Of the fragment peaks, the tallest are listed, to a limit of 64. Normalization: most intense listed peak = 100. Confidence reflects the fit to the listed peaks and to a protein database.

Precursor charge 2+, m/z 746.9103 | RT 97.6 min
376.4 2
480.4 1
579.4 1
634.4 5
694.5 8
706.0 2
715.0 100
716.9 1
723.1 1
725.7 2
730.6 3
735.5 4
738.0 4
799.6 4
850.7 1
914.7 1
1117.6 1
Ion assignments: 694.5 (b4), 634.4 (y3-H2O), 738.0 (prec-H2O 2+), 799.6 (y4), 376.4 (y1), 579.4 (b3), 1117.6 (b7), 480.4 (b2)
Putative peptide: (tmt)-SYVDM(ox)YLK(tmt)
Reliability: 0.90
Modifications: a TMT 6/10/11-plex tag on the N-terminus, oxidation on M5 and a TMT 6/10/11-plex tag on K8; Molecular formula: C63[13C]8H111N11[15N]2O19S; Theoretical neutral mass: 1491.8049 Da; Share of listed intensity explained: 19%; Bond coverage: 4 of 7; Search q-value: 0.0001; Protein match: DNA topoisomerase 2-alpha (TOP2A, P11388); Organism: Homo sapiens

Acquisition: Species of origin: Homo sapiens. Sample details: run type: fraction series; strain: Jurkat; material: cells; health: T-cell acute lymphoblastic leukemia cell line; time: 4 hours; tmt channels: vehicle (DMSO) x3, ALV1 1 µM, ALV2 1 µM; fraction: 17. Digestion protease: trypsin. Instrument and fragmentation method: Orbitrap Fusion Lumos, CID. The fragment scans are low resolution (about ±0.5 m/z).